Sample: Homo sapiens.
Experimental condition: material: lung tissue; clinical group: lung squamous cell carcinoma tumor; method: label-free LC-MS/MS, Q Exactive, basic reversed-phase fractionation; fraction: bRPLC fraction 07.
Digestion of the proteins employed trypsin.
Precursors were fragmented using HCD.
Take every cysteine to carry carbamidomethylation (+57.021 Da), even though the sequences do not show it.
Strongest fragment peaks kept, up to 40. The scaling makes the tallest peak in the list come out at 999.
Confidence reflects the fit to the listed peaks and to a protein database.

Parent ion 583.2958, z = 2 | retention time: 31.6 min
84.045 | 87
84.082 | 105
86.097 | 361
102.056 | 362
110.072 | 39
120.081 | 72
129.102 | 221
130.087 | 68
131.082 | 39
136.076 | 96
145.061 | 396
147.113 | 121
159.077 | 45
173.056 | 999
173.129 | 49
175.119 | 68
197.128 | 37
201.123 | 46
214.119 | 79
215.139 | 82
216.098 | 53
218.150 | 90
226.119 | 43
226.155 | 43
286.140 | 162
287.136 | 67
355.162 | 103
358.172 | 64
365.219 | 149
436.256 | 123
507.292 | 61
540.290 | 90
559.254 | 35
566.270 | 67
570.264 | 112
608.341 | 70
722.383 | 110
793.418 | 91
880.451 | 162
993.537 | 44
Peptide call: [+43.0058]-ELSANTAAFAK
Confidence in the match: 0.99
Modifications: carbamylation on the N-terminus
Chemical formula: C50H80N14O18
Theoretical neutral mass: 1164.5775 Da
Cleavages seen: 10 of 10
Source protein: Sorting nexin-2 (SNX2, O60749)
Observed mass: 1164.577 Da
Order not shown by the fragments: none
Identified fragments:
84.045  imm(E-H2O)
84.082  imm(K-NH3)
86.097  imm(L/I)
102.056  imm(E)
120.081  imm(F)
129.102  y1-H2O
130.087  y1-NH3
131.082  internal SA-CO
145.061  a1
147.113  y1
159.077  internal SA
173.056  b1
201.123  y2-NH3
216.098  internal NT
218.150  y2
286.140  b2
287.136  internal ANT
355.162  b3-H2O
358.172  internal ANTA
365.219  y3
436.256  y4
507.292  y5
608.341  y6
722.383  y7
793.418  y8
880.451  y9
993.537  y10